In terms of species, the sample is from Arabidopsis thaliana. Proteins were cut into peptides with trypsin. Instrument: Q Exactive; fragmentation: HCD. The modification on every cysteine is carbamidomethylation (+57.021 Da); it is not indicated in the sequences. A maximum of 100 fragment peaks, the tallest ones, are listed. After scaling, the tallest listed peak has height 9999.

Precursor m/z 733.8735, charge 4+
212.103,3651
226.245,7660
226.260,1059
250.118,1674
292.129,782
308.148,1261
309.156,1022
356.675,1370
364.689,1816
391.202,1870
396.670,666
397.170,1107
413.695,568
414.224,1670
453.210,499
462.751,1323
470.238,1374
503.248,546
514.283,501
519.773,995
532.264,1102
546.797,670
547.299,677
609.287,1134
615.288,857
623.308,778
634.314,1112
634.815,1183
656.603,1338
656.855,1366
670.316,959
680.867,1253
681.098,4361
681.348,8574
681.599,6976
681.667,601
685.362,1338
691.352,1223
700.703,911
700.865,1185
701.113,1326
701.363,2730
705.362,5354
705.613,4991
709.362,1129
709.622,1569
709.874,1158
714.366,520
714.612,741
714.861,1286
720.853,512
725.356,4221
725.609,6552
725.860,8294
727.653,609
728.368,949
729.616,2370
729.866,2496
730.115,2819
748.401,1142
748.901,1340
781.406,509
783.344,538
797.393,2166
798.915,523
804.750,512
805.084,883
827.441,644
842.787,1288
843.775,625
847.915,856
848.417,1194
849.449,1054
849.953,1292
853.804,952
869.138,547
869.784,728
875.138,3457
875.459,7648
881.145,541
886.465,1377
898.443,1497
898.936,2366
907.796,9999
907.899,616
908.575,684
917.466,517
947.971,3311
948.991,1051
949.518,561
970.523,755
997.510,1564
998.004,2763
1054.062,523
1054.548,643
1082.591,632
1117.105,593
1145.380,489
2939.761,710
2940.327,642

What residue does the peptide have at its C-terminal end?
Lysine, K.

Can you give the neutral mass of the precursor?
2931.465 Da = 4 × (m/z − 1.00728).

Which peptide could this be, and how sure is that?
NPPPDAPHLVVTTPDIESLRPKS[+79.9663]PM[+15.9949]K
Reliability: 0.95

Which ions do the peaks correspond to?
mz,ion
391.202,y3
783.344,y6
634.815,y10^2
691.352,y11^2
797.393,y13^2
847.915,y14^2
898.443,y15^2
947.971,y16^2
1054.062,y18^2
804.750,y21^3
875.459,y23^3
907.796,y24^3
681.098,y24^4
705.362,y25^4
212.103,b2
309.156,b3
413.695,b8^2
470.238,b9^2
519.773,b10^2
997.510,b19^2
685.362,y6-98
748.401,y13-98^2
798.915,y14-98^2
849.449,y15-98^2
292.129,b3-17
709.874,b14-18^2
729.616,parent-17^4
615.288,internal PPDAPH
681.348,y24^4 13C
681.599,y24^4 13C2
705.613,y25^4 13C
729.866,parent-17^4 13C
730.115,parent-17^4 13C2
748.901,y13-98^2 13C
805.084,y21^3 13C
848.417,y14^2 13C
849.953,y15-98^2 13C
998.004,b19^2 13C